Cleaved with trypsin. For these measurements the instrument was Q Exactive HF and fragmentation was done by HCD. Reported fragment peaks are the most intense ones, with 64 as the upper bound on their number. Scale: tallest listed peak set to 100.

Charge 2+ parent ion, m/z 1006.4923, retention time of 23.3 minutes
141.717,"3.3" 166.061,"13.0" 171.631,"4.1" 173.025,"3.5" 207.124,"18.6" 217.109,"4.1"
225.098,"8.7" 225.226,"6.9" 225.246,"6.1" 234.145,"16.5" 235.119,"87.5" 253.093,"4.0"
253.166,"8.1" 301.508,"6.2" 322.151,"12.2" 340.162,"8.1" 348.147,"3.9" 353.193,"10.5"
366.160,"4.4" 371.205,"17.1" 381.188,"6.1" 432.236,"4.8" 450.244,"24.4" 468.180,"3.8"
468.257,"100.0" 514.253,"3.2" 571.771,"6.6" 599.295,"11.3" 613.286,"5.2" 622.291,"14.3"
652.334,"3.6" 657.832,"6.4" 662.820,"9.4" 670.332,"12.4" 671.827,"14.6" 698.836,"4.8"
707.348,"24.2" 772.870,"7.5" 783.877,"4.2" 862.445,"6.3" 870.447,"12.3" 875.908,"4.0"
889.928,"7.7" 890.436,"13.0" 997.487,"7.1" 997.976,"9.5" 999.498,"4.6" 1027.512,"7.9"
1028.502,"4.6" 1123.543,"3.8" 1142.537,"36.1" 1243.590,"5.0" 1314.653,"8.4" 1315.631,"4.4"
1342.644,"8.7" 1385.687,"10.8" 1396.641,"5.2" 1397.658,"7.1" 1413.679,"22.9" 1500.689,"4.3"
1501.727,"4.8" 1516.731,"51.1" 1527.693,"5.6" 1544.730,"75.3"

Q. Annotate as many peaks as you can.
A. 468.257 y4 | 235.119 internal PH | 1544.730 b14 | 1516.731 a14 | 1142.537 b10 | 450.244 y4-H2O | 707.348 b13++ | 1413.679 b13 | 207.124 internal PH-CO | 371.205 y3 | 234.145 y2 | 671.827 b12++ | 622.291 b11++ | 890.436 b8 | 670.332 y6 | 870.447 y8 | 322.151 internal PHS | 599.295 y5 | 1385.687 a13 | 353.193 y3-H2O | 997.976 parent-NH3++ | 662.820 b12-H2O++ | 225.098 internal HS | 1342.644 b12 | 1314.653 a12 | 253.166 b2-NH3 | 1027.512 b9 | 889.928 b16++ | 772.870 b14++ | 997.487 parent-H2O++ | 571.771 b10++ | 1527.693 b14-NH3 | 1396.641 b13-NH3 | 613.286 b11-H2O++ | 1243.590 b11 | 698.836 b13-NH3++ | 366.160 internal MPH | 253.093 internal HD | 652.334 y6-H2O | 514.253 b9++

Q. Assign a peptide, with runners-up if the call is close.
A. LRNANSAYHDTVAMPHSK
Posterior probability: 0.99
Runners-up: nothing close